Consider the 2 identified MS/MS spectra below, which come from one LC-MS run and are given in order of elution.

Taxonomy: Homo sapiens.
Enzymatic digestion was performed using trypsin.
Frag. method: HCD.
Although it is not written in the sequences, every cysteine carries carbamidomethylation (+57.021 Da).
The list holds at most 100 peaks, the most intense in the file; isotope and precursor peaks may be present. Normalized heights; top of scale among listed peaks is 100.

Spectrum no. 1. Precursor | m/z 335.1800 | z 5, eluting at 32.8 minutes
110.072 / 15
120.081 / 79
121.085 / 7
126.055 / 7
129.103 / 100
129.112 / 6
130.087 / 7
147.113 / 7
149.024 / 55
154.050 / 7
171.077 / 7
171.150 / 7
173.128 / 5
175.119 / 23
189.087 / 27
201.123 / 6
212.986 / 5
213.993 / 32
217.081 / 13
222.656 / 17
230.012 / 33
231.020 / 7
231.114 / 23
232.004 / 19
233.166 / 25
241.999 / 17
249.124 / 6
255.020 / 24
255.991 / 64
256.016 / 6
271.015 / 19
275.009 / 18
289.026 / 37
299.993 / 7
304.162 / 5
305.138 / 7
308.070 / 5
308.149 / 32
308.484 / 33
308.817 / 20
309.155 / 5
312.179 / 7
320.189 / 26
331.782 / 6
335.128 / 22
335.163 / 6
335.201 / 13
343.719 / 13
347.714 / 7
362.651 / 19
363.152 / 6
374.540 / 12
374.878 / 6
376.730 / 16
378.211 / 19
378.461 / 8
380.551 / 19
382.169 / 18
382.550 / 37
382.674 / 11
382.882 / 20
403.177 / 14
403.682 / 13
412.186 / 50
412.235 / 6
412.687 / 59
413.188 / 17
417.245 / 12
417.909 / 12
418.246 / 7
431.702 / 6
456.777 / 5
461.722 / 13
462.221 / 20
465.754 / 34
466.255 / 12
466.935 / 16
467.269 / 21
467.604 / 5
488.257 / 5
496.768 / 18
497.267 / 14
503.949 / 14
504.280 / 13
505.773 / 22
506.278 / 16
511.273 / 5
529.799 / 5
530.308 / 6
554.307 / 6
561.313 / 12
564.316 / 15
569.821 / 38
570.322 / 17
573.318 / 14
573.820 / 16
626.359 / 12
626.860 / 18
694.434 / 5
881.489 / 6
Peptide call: GSEFLKEELHRAQK (strong, 90%)
Backbone bonds with an ion: 8 of 13 | Stretches of unproven order: G1-E3, H10-Q13
Annotation: 110.072 immonium H; 120.081 immonium F; 121.085 immonium F 13C; 129.103 y1-H2O; 129.112 immonium R; 130.087 y1-NH3; 147.113 y1; 320.189 y5 2+; 331.782 precursor-NH3 5+; 376.730 y6 2+; 417.909 y10 3+; 418.246 y10 3+ 13C; 466.935 y11 3+; 467.269 y11 3+ 13C; 467.604 y11 3+ 13C2; 496.768 y8-H2O 2+; 497.267 y8-H2O 2+ 13C; 505.773 y8 2+; 506.278 y8 2+ 13C; 561.313 y9-NH3 2+; 569.821 y9 2+; 570.322 y9 2+ 13C; 626.359 y10 2+; 626.860 y10 2+ 13C; 881.489 y7

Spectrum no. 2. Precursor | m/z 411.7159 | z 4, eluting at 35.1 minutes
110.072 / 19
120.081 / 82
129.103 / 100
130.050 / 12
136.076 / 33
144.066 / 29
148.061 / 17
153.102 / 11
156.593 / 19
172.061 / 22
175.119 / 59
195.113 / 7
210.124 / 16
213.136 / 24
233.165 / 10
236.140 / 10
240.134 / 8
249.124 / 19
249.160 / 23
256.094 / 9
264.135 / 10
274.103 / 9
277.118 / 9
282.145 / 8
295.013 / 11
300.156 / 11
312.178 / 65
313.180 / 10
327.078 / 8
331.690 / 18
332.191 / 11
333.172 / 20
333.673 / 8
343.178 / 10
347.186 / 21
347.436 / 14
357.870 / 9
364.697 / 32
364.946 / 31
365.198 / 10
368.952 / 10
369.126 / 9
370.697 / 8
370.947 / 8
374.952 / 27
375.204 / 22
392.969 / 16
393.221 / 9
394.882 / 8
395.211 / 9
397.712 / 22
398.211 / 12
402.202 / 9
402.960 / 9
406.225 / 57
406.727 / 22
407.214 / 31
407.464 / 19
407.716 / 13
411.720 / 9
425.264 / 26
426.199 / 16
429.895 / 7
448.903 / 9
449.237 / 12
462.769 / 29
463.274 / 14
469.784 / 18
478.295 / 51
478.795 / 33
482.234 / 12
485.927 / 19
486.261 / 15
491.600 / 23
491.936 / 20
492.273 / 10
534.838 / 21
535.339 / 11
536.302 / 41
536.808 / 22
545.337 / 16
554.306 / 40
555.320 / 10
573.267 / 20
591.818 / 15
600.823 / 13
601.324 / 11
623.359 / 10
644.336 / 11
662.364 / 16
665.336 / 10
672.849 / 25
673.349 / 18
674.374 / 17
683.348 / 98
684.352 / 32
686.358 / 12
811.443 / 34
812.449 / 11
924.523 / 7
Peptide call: (ac)-EKGSEFLKEELHR (very strong, 99%)
Backbone bonds with an ion: 12 of 12 | Stretches of unproven order: none
Annotation: 110.072 immonium H; 120.081 immonium F; 144.066 a1; 156.593 y2 2+; 172.061 b1; 175.119 y1; 213.136 y3 2+; 249.124 EF-CO internal; 256.094 GSE-H2O internal; 274.103 GSE internal; 277.118 EF internal; 282.145 b2-H2O; 300.156 b2; 312.178 y2; 313.180 y2 13C; 333.172 y5-H2O 2+; 333.673 y5-H2O 2+ 13C; 357.870 y8 3+; 368.952 y12 4+; 397.712 y6-NH3 2+; 398.211 y6-NH3 2+ 13C; 402.202 KGSE internal; 406.225 y6 2+; 406.727 y6 2+ 13C; 407.214 precursor-H2O 4+; 407.464 precursor-NH3 4+; 407.716 precursor-NH3 4+ 13C; 425.264 y3; 426.199 b4-H2O; 429.895 y10 3+; 448.903 y11 3+; 449.237 y11 3+ 13C; 462.769 y7 2+; 463.274 y7 2+ 13C; 491.600 y12 3+; 491.936 y12 3+ 13C; 492.273 y12 3+ 13C2; 536.302 y8 2+; 536.808 y8 2+ 13C; 554.306 y4; 591.818 y9-H2O 2+; 600.823 y9 2+; 601.324 y9 2+ 13C; 644.336 y10 2+; 665.336 y5-H2O; 672.849 y11 2+; 673.349 y11 2+ 13C; 683.348 y5; 684.352 y5 13C; 811.443 y6; 812.449 y6 13C; 924.523 y7